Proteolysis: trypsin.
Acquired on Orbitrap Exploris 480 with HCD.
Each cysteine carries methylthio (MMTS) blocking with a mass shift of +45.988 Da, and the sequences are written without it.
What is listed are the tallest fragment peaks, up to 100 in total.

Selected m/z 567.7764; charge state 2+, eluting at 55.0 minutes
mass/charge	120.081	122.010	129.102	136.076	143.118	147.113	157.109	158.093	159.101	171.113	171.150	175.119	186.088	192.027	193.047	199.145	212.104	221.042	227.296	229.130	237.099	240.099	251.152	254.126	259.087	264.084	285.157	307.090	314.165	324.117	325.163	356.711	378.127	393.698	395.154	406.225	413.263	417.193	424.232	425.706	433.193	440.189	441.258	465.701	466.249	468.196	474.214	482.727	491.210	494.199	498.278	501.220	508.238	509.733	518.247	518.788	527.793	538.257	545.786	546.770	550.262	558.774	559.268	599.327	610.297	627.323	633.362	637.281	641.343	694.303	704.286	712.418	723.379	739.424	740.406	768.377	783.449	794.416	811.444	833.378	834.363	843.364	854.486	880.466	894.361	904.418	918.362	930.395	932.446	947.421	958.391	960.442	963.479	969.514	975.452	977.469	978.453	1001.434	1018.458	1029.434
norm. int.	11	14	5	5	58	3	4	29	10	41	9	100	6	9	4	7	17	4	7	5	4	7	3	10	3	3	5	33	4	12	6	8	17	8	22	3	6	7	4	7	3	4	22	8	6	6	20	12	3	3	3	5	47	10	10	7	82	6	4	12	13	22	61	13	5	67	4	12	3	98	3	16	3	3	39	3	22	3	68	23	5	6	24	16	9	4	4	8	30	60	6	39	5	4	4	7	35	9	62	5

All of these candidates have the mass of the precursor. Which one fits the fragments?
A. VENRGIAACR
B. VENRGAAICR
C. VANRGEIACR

The answer is C, VANRGEIACR. b and y ions with a match: 8 for A, 9 for B and 19 for C.

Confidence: confident, 99%
Peak labels: y1+ +R at 175.12, y2+ +C at 324.12, y3+ +A at 395.15, y4+ +I at 508.24, y5+ +E at 637.28, y6+ +G at 694.30, y7++ +R at 425.71, y8++ +N at 482.73, y9++ +A at 518.25, b2+ +VA at 171.11, b3+ +N at 285.16, b4+ +R at 441.26, b5+ +G at 498.28, b6+ +E at 627.32, b6++ at 314.17, b7+ +I at 740.41, b8+ +A at 811.44, b8++ at 406.23, b9+ +C at 960.44, y1-H2O+ at 157.11, y1-NH3+ at 158.09, y2-NH3+ at 307.09, y3-NH3+ at 378.13, y4-NH3+ at 491.21, y7-NH3+ at 833.38, y7-NH3++ at 417.19, y8-NH3+ at 947.42, y8-NH3++ at 474.21, y9-NH3+ at 1018.46, y9-NH3++ at 509.73, b4-NH3+ at 424.23, b6-NH3+ at 610.30, b7-NH3+ at 723.38, b8-NH3+ at 794.42, a2+ at 143.12, a4+ at 413.26, a6+ at 599.33, a8+ at 783.45, a9+ at 932.45, parent-H2O++ at 558.77, parent-NH3++ at 559.27, internal-AN at 186.09, internal-AC-CO at 193.05, internal-AC at 221.04